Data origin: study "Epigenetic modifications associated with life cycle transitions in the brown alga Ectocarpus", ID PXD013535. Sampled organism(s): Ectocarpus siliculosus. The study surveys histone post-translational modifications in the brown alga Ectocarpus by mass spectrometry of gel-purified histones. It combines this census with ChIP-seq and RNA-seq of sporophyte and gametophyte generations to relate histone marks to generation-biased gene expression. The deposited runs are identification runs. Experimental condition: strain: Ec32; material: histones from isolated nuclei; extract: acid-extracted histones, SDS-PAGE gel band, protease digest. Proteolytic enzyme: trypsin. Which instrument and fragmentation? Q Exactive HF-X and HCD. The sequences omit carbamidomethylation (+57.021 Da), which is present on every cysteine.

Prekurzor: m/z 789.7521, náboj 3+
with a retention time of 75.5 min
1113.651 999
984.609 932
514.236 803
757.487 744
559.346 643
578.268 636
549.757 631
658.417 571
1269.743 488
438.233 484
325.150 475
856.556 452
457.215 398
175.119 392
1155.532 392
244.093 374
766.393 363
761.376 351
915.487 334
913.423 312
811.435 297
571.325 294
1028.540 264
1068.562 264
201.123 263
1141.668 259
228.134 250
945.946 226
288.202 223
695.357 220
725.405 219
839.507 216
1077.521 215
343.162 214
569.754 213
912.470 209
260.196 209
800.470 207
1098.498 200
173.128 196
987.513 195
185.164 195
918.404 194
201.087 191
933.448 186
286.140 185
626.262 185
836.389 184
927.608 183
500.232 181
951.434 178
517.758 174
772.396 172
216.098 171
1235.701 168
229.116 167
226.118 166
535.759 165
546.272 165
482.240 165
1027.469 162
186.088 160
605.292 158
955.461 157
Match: M[Oxidation]PVHTIAM[Oxidation]NAGVEGAVVVGELLK (99%)
Modifications: oxidation on M1 and oxidation on M8
Chemical formula: C103H175N27O32S2
Precursor error: +0.3 ppm
Matched intensity: 55%
Backbone bonds with an ion: 14 of 22
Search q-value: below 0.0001
From protein: Uncharacterized protein (Esi_0161_0060, D7FLV5)
Residues: 473-495
Taxon: Ectocarpus siliculosus
Assignments:
1113.651 999 "y11"
984.609 932 "y10"
514.236 803 "b9^2"
757.487 744 "y7"
559.346 643 "y5"
578.268 636 "b11^2"
549.757 631 "b10^2"
658.417 571 "y6"
1269.743 488 "y13"
438.233 484 "n/a"
325.150 475 "n/a"
856.556 452 "y8"
457.215 398 "b8^2"
175.119 392 "n/a"
1155.532 392 "b11"
244.093 374 "n/a"
766.393 363 "b7"
761.376 351 "n/a"
915.487 334 "n/a"
913.423 312 "b8"
811.435 297 "n/a"
571.325 294 "n/a"
1028.540 264 "n/a"
1068.562 264 "n/a"
201.123 263 "int. VE-CO"
1141.668 259 "n/a"
228.134 250 "int. AGV"
945.946 226 "n/a"
288.202 223 "n/a"
695.357 220 "b6"
725.405 219 "n/a"
839.507 216 "n/a"
1077.521 215 "n/a"
343.162 214 "int. GVEG"
569.754 213 "b11-NH3^2"
912.470 209 "n/a"
260.196 209 "y2"
800.470 207 "n/a"
1098.498 200 "b10"
173.128 196 "n/a"
987.513 195 "n/a"
185.164 195 "n/a"
918.404 194 "n/a"
201.087 191 "n/a"
933.448 186 "b19^2"
286.140 185 "int. GVE"
626.262 185 "n/a"
836.389 184 "n/a"
927.608 183 "n/a"
500.232 181 "n/a"
951.434 178 "n/a"
517.758 174 "n/a"
772.396 172 "n/a"
216.098 171 "n/a"
1235.701 168 "n/a"
229.116 167 "int. VE"
226.118 166 "n/a"
535.759 165 "n/a"
546.272 165 "n/a"
482.240 165 "n/a"
1027.469 162 "b9"
186.088 160 "int. NA"
605.292 158 "n/a"
955.461 157 "n/a"